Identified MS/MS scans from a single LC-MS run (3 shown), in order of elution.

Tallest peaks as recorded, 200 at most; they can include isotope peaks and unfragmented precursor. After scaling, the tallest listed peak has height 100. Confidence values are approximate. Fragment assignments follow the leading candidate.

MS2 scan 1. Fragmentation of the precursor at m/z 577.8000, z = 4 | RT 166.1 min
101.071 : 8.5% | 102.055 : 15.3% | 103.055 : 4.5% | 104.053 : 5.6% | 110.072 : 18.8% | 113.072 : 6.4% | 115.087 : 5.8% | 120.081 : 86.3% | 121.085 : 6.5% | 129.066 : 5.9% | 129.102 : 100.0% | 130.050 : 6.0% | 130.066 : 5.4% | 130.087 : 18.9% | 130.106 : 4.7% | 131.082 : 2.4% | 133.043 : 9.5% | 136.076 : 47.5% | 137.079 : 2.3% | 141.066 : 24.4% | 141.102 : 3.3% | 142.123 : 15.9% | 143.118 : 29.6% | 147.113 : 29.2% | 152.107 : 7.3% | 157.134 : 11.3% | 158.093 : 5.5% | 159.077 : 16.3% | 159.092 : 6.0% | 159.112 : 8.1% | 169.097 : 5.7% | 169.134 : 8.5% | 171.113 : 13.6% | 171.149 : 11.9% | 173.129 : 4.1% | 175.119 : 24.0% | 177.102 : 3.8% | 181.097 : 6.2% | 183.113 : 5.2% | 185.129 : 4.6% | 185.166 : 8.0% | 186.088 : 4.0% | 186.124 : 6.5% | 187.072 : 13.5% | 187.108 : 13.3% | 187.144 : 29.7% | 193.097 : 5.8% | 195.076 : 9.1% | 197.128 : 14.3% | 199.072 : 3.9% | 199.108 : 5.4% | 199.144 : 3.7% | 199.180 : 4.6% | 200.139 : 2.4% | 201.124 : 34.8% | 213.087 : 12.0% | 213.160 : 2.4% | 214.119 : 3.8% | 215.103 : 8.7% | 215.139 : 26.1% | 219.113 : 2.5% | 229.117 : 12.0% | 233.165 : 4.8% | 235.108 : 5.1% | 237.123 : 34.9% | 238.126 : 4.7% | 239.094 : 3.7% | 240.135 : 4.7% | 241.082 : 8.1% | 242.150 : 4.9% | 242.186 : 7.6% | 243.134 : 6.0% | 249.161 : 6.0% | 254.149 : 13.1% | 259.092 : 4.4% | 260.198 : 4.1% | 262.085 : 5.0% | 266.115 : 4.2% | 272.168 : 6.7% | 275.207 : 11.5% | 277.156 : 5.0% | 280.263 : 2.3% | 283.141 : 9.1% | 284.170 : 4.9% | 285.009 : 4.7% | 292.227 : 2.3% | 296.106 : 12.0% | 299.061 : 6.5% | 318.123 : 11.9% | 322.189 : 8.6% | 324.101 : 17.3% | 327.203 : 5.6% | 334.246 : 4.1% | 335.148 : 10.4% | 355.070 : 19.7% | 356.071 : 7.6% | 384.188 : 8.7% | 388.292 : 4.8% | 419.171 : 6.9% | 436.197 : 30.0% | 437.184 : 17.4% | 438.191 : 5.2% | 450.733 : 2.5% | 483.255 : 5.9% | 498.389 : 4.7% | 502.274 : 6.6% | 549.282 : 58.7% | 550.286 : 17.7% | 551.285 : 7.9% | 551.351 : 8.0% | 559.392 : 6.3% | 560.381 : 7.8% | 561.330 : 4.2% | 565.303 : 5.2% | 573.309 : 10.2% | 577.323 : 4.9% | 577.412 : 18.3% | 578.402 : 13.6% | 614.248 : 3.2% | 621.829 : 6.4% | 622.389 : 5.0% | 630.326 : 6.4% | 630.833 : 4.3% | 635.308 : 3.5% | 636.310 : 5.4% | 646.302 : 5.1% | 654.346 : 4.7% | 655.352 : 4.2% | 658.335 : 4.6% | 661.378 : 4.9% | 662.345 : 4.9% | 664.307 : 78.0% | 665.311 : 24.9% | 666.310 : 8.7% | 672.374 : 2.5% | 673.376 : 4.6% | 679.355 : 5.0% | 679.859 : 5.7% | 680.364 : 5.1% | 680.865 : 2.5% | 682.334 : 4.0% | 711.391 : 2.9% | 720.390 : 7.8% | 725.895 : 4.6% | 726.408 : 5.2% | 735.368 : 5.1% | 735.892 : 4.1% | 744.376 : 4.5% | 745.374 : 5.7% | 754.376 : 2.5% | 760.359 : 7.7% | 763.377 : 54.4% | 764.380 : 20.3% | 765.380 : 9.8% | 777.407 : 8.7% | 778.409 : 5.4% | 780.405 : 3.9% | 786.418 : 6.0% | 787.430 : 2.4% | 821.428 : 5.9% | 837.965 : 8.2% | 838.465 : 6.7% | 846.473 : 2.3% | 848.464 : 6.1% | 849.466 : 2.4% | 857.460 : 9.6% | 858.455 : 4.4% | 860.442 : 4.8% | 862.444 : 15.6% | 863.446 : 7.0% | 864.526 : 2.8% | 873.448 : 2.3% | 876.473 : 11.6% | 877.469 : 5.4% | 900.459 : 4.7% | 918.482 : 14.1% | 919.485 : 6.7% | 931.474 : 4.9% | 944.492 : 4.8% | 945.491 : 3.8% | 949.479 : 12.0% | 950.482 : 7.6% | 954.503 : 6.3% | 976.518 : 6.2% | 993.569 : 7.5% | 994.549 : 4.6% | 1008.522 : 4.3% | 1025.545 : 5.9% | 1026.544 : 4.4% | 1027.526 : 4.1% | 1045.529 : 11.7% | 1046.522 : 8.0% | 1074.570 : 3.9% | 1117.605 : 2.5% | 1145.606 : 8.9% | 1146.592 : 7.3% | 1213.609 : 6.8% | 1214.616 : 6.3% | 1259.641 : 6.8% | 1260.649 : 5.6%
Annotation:
M immonium: 104.053
F immonium: 120.081
F immonium M+1: 121.085
C(cam) immonium: 133.043
y1-NH3+: 158.093
y1+: 175.119
a2+: 187.144
b2-H2O+: 197.128
b2+: 215.139
b3-H2O+: 254.149
y2-NH3+: 318.123
y2+: 335.148
y3-NH3+: 419.171
y3+: 436.197
y4+: 549.282
y4+ M+1: 550.286
y4+ M+2: 551.285
b11++: 573.309
y5-H2O+: 646.302
y5+: 664.307
y5+ M+1: 665.311
y5+ M+2: 666.310
y6+: 763.377
y6+ M+1: 764.380
y6+ M+2: 765.380
b7+: 777.407
b7+ M+1: 778.409
y7+: 862.444
y7+ M+1: 863.446
b8+: 876.473
b8+ M+1: 877.469
y8-H2O+: 931.474
y17-H2O++: 944.492
y8+: 949.479
y8+ M+1: 950.482
b10+: 1074.570
b11+: 1145.606
Likeliest peptide: LTGMAFRVPTAN(deam)VSVVDLTC(cam)R
ID confidence: 0.85
Alternatives: LTGMAFRVPTANVSVVDLTC(cam)R selected as M+1 (0.15)
A deamidated peptide is hard to tell from a heavier isotope of the unmodified one.
Mods: deamidation on N12 and carbamidomethylation on C20
Protein: Glyceraldehyde-3-phosphate dehydrogenase (GAPDH, P04406)

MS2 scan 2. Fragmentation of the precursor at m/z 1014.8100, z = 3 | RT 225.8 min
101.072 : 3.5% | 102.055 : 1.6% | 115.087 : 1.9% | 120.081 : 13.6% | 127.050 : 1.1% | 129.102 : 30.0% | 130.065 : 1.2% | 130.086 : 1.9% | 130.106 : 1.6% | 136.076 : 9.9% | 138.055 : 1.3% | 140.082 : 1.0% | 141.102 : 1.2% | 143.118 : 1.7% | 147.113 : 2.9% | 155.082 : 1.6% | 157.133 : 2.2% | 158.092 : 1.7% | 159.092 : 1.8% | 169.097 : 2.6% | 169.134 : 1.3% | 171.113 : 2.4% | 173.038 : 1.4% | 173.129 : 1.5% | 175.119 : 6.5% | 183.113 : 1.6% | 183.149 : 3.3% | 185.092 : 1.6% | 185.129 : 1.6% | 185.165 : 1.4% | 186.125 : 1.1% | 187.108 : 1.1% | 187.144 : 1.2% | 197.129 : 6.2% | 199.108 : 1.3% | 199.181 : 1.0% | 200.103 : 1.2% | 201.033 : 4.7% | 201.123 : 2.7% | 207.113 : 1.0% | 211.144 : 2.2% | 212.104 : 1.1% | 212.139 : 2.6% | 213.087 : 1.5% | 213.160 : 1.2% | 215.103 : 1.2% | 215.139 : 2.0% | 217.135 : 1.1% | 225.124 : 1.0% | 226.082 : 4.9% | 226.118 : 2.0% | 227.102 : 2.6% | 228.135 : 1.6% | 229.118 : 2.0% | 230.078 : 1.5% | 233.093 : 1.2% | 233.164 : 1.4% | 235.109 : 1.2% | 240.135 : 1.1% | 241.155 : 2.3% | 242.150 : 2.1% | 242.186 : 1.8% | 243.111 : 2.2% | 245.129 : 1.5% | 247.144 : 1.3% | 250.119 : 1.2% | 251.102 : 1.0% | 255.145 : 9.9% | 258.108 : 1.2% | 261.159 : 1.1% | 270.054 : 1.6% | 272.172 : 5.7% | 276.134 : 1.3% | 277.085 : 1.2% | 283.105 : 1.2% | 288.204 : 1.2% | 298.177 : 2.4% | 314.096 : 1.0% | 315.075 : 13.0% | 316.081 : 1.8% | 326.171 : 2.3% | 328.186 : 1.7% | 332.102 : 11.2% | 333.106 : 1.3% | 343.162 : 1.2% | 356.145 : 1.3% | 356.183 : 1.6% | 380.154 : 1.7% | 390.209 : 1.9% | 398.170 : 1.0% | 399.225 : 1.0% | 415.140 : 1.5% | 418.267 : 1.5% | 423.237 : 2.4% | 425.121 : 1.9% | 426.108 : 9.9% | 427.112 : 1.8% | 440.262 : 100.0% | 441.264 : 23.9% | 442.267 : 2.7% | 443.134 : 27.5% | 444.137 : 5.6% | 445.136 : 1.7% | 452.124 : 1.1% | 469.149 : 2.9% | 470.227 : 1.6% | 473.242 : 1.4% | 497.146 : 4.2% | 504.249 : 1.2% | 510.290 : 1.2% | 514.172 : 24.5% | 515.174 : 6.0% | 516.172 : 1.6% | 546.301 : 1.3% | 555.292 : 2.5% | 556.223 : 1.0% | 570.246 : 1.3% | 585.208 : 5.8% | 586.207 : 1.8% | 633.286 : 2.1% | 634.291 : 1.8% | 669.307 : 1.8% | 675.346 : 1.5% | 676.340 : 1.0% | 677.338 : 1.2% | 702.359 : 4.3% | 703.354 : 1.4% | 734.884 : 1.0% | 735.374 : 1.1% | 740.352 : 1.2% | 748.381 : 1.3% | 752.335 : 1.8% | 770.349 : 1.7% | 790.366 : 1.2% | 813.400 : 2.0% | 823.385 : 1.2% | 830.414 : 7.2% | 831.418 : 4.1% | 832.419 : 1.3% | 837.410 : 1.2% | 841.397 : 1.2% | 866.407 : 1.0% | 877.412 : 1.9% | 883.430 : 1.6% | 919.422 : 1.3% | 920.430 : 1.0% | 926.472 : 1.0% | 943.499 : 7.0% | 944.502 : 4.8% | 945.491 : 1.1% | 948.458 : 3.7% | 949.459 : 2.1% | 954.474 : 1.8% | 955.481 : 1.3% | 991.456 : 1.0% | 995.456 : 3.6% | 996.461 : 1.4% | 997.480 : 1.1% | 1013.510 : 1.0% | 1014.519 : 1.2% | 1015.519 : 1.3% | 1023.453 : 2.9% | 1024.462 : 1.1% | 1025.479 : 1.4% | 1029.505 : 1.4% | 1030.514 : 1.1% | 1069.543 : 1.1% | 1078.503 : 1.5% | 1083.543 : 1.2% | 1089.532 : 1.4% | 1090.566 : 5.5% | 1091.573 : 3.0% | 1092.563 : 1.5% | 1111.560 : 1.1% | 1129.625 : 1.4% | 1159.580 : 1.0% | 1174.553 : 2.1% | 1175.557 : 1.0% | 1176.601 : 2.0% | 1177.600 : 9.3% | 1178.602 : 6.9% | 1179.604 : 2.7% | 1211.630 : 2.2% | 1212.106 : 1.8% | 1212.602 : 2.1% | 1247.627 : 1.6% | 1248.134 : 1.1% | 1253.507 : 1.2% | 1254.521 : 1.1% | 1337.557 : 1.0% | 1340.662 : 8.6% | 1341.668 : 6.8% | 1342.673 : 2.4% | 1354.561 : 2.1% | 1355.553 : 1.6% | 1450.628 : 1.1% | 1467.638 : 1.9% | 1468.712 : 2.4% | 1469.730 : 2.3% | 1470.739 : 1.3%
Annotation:
Q immonium: 101.072
E immonium: 102.055
F immonium: 120.081
Y immonium: 136.076
internal PA-CO: 141.102
K(ac) immonium: 143.118
internal AI-CO: 157.133
y1-NH3+: 158.092
internal PA: 169.097
y1+: 175.119
internal DP-CO: 185.092
internal AI: 185.129
internal TL-CO: 187.144
internal TL-H2O: 197.129
internal QA: 200.103
internal LD-CO: 201.123
internal SF-CO: 207.113
internal DP: 213.087
internal TL: 215.139
internal LD: 229.118
internal YS-H2O: 233.093
internal FL-CO: 233.164
internal SF: 235.109
internal LQ: 242.150
internal NQ: 243.111
internal YS: 251.102
y2-NH3+: 255.145
internal FL: 261.159
y2+: 272.172
internal QF: 276.134
b3-NH3+: 315.075
b3-NH3+ M+1: 316.081
b3+: 332.102
b3+ M+1: 333.106
internal YSF: 398.170
y4-NH3+: 423.237
y4+: 440.262
y4+ M+1: 441.264
y4+ M+2: 442.267
b4-NH3+: 443.134
b4-NH3+ M+1: 444.137
b4-NH3+ M+2: 445.136
b5-NH3+: 514.172
b5-NH3+ M+1: 515.174
y5+: 555.292
b6-NH3+: 585.208
b6-NH3+ M+1: 586.207
y6+: 702.359
y7+: 830.414
y7+ M+1: 831.418
y7+ M+2: 832.419
y8-NH3+: 926.472
y8+: 943.499
y8+ M+1: 944.502
y9+: 1090.566
y9+ M+1: 1091.573
y10-H2O+: 1159.580
y10+: 1177.600
y10+ M+1: 1178.602
y10+ M+2: 1179.604
y20-H2O++: 1212.106
y20-H2O++ M+1: 1212.602
y21-H2O++: 1247.627
y21-H2O++ M+1: 1248.134
y11+: 1340.662
y11+ M+1: 1341.668
y11+ M+2: 1342.673
Likeliest peptide: C(cam)GNQAAIMELDDTLK(ac)YSFLQFDPAPR
ID confidence: 0.85
Mods: carbamidomethylation on C1 and acetylation on K15

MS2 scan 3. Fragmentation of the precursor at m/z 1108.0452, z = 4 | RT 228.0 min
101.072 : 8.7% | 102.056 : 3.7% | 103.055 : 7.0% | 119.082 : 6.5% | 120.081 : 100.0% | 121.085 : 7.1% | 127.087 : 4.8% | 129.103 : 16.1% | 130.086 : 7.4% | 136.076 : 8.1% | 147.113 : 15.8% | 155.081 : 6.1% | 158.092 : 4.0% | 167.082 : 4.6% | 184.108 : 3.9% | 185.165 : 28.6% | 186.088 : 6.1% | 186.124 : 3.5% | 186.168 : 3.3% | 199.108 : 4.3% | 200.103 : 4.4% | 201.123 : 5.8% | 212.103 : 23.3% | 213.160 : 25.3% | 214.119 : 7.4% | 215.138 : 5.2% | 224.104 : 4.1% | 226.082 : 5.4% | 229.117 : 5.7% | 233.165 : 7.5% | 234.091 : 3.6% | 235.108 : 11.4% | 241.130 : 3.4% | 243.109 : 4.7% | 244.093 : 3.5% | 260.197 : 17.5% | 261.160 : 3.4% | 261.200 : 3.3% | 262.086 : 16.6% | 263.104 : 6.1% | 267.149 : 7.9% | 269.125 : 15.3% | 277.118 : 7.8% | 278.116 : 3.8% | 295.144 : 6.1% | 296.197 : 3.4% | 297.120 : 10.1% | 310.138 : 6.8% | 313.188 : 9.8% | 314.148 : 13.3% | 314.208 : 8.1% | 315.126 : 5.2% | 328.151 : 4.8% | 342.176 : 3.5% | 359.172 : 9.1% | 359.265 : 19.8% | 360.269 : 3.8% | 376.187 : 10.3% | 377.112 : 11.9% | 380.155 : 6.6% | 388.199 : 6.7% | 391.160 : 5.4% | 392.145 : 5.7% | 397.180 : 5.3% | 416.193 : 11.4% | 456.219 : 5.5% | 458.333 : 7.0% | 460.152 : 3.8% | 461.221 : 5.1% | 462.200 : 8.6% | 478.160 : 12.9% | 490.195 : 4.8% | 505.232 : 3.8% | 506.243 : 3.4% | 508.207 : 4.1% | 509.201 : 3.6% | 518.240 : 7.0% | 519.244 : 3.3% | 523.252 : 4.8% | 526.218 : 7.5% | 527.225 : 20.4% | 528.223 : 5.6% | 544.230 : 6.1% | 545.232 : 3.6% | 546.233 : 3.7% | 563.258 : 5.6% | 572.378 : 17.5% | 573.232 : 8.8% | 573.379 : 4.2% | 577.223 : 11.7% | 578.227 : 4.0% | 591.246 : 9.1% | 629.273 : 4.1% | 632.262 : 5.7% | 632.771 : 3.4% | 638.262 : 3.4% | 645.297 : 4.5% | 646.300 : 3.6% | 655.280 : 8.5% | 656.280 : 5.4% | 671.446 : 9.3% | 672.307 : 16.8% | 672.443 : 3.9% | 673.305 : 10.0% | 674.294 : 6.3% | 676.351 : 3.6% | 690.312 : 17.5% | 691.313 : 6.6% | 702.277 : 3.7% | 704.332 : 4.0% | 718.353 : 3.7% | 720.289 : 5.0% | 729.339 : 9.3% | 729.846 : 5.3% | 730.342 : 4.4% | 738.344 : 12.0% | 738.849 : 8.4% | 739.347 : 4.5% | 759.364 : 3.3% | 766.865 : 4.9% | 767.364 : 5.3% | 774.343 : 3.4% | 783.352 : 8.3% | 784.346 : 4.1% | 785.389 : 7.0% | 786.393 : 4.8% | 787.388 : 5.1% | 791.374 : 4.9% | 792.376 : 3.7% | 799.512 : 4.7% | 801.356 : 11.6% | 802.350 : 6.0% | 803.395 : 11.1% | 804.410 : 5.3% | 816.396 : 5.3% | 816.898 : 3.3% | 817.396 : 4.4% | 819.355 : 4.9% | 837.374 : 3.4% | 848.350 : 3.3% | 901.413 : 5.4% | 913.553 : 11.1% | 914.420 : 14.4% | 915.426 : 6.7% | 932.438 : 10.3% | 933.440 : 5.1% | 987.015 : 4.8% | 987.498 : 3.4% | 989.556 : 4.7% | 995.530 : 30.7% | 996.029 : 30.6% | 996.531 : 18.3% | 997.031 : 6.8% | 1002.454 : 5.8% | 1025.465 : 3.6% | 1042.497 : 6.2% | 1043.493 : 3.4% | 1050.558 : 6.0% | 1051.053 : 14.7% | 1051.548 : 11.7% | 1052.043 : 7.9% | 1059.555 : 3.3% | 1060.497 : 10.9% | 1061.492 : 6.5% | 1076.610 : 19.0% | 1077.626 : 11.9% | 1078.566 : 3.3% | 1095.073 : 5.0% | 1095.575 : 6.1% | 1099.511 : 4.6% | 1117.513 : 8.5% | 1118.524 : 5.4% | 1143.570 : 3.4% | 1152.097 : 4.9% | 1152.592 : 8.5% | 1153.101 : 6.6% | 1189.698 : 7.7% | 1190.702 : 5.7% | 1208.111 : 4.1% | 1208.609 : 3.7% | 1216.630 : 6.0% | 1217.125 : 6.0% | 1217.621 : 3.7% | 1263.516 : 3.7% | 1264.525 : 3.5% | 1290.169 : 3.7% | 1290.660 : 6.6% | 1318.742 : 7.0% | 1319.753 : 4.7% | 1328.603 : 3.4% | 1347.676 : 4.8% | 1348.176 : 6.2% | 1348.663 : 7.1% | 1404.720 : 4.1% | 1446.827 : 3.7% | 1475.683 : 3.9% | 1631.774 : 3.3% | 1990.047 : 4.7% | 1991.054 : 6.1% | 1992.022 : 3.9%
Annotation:
Q immonium: 101.072
E immonium: 102.056
F immonium: 120.081
F immonium M+1: 121.085
internal GP-CO: 127.087
y1-H2O+: 129.103
y1-NH3+: 130.086
Y immonium: 136.076
y1+: 147.113
internal GP: 155.081
internal QG-CO: 158.092
internal PN-CO: 184.108
a2+: 185.165
internal QG: 186.088
internal VN-CO: 186.124
a2+ M+1: 186.168
internal PT: 199.108
internal AQ: 200.103
internal DL-CO: 201.123
internal PN: 212.103
b2+: 213.160
internal VN: 214.119
internal LT: 215.138
internal EN-H2O: 226.082
internal DL: 229.117
internal FL-CO: 233.165
internal TC(cam)-CO: 234.091
internal DF-CO: 235.108
internal NQ: 243.109
internal EN: 244.093
y2+: 260.197
internal FL: 261.160
y2+ M+1: 261.200
internal TC(cam): 262.086
internal DF: 263.104
internal FF-CO: 267.149
internal GPN: 269.125
internal FE: 277.118
internal YN: 278.116
internal FF: 295.144
b3-H2O+: 296.197
internal PTE-H2O: 310.138
internal VNV: 313.188
internal NAQ: 314.148
b3+: 314.208
internal PTE: 328.151
internal NQV: 342.176
internal PNF: 359.172
y3+: 359.265
y3+ M+1: 360.269
internal FLD: 376.187
internal C(cam)TD: 377.112
internal FEN: 391.160
internal DFE: 392.145
internal QGPN: 397.180
internal GPNF: 416.193
internal NQVN: 456.219
y4+: 458.333
internal FENA: 462.200
internal TC(cam)TD: 478.160
internal C(cam)TDL: 490.195
internal LDFE: 505.232
internal PNFF: 506.243
internal FFLD: 523.252
y5+: 572.378
y5+ M+1: 573.379
y6+: 671.446
b6-H2O+: 672.307
b6-H2O+ M+1: 673.305
b6+: 690.312
b6+ M+1: 691.313
b7-H2O+: 785.389
b7-H2O+ M+1: 786.393
y7+: 799.512
b7+: 803.395
y8+: 913.553
b8-H2O+: 914.420
b8-H2O+ M+1: 915.426
b8+: 932.438
b8+ M+1: 933.440
y17-NH3++: 987.015
y17++: 995.530
y17++ M+1: 996.029
y17++ M+2: 996.531
y17++ M+3: 997.031
b9-H2O+: 1042.497
b9-H2O+ M+1: 1043.493
y18-H2O++: 1050.558
y18-NH3++: 1051.053
y18-NH3++ M+1: 1051.548
y18-NH3++ M+2: 1052.043
y18++: 1059.555
b9+: 1060.497
b9+ M+1: 1061.492
y9+: 1076.610
y19++: 1095.073
y19++ M+1: 1095.575
b10-H2O+: 1099.511
b10+: 1117.513
b10+ M+1: 1118.524
y20++: 1152.097
y20++ M+1: 1152.592
y20++ M+2: 1153.101
y10+: 1189.698
y10+ M+1: 1190.702
y21-NH3++: 1208.111
y21-NH3++ M+1: 1208.609
y21++: 1216.630
y21++ M+1: 1217.125
y21++ M+2: 1217.621
y22++: 1290.169
y22++ M+1: 1290.660
y11+: 1318.742
y11+ M+1: 1319.753
b12+: 1328.603
y23++: 1347.676
y23++ M+1: 1348.176
y12+: 1446.827
b13+: 1475.683
y17+: 1990.047
y17+ M+1: 1991.054
Likeliest peptide: VLTC(cam)TDLEQGPNFFLDFENAQPTESEKEIYNQVNVVLK
ID confidence: 0.99
Mods: carbamidomethylation on C4
Protein: CYFIP-related Rac1 interactor B (CYRIB, Q9NUQ9)

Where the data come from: The sample originates from Homo sapiens. Sample details: material: peripheral blood mononuclear cells; treatment: inflammatory stimulation plus dexamethasone; extract: cytoplasmic proteins. The peptides result from digestion with trypsin. These are HCD spectra.